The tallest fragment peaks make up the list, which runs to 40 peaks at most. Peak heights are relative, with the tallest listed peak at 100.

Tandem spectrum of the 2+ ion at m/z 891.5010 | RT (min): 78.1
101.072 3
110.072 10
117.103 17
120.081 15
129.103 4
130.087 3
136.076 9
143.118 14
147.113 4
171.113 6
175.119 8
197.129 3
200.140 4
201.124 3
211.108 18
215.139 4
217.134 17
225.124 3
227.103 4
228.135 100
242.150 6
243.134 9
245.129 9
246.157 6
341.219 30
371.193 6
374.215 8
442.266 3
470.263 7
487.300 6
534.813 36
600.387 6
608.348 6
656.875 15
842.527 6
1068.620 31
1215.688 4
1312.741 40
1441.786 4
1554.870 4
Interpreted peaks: y1 +R 175.119; y2 +A 246.157; y3 +Q 374.215; y4 +L 487.300; y5 +L 600.387; y6 +K[+114.0429] 842.527; y8 +PE 1068.620; y8(2+) 534.813; y9 +F 1215.688; y9(2+) 608.348; y10 +P 1312.741; y10(2+) 656.875; y11 +E 1441.786; y12 +L 1554.870; b2 +VQ 228.135; b3 +L 341.219; b4 +E 470.263; b2-NH3 211.108; a2 200.140; a4 442.266; int. LE-CO 215.139; int. PF-CO 217.134; int. LE-H2O 225.124; int. EP 227.103; int. QL 242.150; int. LE 243.134; int. PF 245.129; int. QLE 371.193; imm Q 101.072; imm F 120.081
Suggested sequence: VQLEPFPEK[+114.0429]LLQAR
Assignment confidence: confident, 99%
Next best: none
Modifications: a diglycine remnant of ubiquitin on K9
Calculated monoisotopic mass: 1780.9836 Da
Mass error: +2.2 ppm
Bond coverage: 11 of 13
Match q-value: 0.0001
Precursor neutral mass: 1780.987 Da

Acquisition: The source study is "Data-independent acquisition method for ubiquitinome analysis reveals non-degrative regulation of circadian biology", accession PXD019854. The biological source of the sample is Homo sapiens. Lysis in SDC buffer, reduction/alkylation, trypsin/LysC digestion; basic reversed-phase fractionation into 96 fractions concatenated into pools; K-ε-GG antibody diGly enrichment; nanoLC (50 cm C18) on Q Exactive HF-X, DDA Top12 HCD for library. The sample: strain: U2OS; material: cells; treatment: MG132 (proteasome inhibitor); dose: 10 µM; time: 4 h; medium: DMEM with 10% fetal bovine serum; extract: diGly (K-ε-GG) antibody enrichment; fraction: pool P1. enzyme=trypsin. Fragmentation by HCD.